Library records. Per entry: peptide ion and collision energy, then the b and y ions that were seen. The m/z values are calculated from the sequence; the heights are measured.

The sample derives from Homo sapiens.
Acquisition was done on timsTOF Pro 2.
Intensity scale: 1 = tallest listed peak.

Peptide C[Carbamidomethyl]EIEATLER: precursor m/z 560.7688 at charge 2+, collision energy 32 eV
290.081,1.00 [b2]
403.165,0.58 [b3]
518.293,0.60 [y4]
532.207,0.47 [b4]
589.330,0.35 [y5]
718.373,0.80 [y6]
817.376,0.67 [b7]
831.457,0.50 [y7]
960.500,0.53 [y8]

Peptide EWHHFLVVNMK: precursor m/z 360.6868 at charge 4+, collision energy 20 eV
278.153,0.48 [y2]
392.196,0.34 [y3]
425.703,1.00 [b6++]
453.188,0.79 [b3]
475.238,0.54 [b7++]
494.276,0.32 [y8++]
590.247,0.40 [b4]
737.315,0.34 [b5]
850.399,0.17 [b6]
949.468,0.38 [b7]

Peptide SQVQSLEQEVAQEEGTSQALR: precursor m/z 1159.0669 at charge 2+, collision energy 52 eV
216.098,1.00 [b2]
359.240,0.74 [y3]
487.299,0.42 [y4]
530.257,0.89 [b5]
574.331,0.46 [y5]
643.341,0.48 [b6]
732.400,0.36 [y7]
772.384,0.58 [b7]
861.442,0.79 [y8]
900.442,0.49 [b8]
990.485,0.45 [y9]
1029.485,0.24 [b9]
1118.544,0.51 [y10]
1128.553,0.28 [b10]
1189.581,0.43 [y11]
1199.590,0.47 [b11]
1288.649,0.26 [y12]
1417.692,0.19 [y13]

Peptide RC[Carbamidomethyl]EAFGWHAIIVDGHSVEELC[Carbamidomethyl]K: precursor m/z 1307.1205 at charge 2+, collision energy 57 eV
678.313,0.62 [y5]
721.309,0.71 [b6]
864.413,0.50 [y7]
1001.472,1.00 [y8]
1058.494,0.90 [y9]
1115.484,0.29 [b9]

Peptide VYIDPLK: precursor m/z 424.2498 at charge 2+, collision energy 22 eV
260.197,0.35 [y2]
263.139,0.27 [b2]
585.361,1.00 [y5]
588.303,0.17 [b5]
748.424,0.58 [y6]

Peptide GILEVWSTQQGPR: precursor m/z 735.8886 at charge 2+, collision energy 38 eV
284.197,0.32 [b3]
413.239,0.19 [b4]
457.252,0.24 [y4]
512.308,0.28 [b5]
585.310,0.53 [y5]
686.358,0.29 [y6]
773.390,0.48 [y7]
959.469,1.00 [y8]
1014.525,0.28 [b9]
1058.538,0.34 [y9]
1142.584,0.17 [b10]
1187.580,0.28 [y10]

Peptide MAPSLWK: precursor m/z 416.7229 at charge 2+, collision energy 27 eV
333.192,0.53 [y2]
446.276,0.49 [y3]
533.308,1.00 [y4]
630.361,0.64 [y5]
701.398,0.83 [y6]

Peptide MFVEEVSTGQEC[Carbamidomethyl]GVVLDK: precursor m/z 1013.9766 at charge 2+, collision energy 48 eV
375.224,0.61 [y3]
378.185,0.74 [b3]
474.292,0.54 [y4]
507.227,1.00 [b4]
630.382,0.54 [y6]
636.270,0.54 [b5]
735.338,0.48 [b6]
790.413,0.37 [y7]
822.370,0.57 [b7]
919.455,0.69 [y8]
1047.514,0.52 [y9]
1104.535,0.38 [y10]
1205.583,0.60 [y11]
1292.615,0.34 [y12]
1391.683,0.19 [y13]

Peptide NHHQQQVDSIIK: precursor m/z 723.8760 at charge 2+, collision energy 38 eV
389.168,0.95 [b3]
460.313,0.83 [y4]
575.340,1.00 [y5]
930.525,0.56 [y8]
1058.584,0.53 [y9]
1074.471,0.78 [b9]
1195.643,0.31 [y10]

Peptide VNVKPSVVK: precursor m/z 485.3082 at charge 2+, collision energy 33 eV
529.334,1.00 [y5]
625.367,0.98 [b6]
657.429,0.52 [y6]
756.498,0.99 [y7]
870.541,0.52 [y8]

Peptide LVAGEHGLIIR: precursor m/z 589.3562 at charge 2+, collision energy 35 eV
284.197,0.28 [b3]
288.203,0.19 [y2]
401.287,0.27 [y3]
470.261,0.18 [b5]
514.371,0.42 [y4]
571.393,0.39 [y5]
607.320,0.25 [b6]
664.341,0.19 [b7]
708.452,1.00 [y6]
777.425,0.25 [b8]
837.494,0.36 [y7]
890.509,0.15 [b9]
894.516,0.81 [y8]
965.553,0.54 [y9]
1003.594,0.14 [b10]
1064.621,0.24 [y10]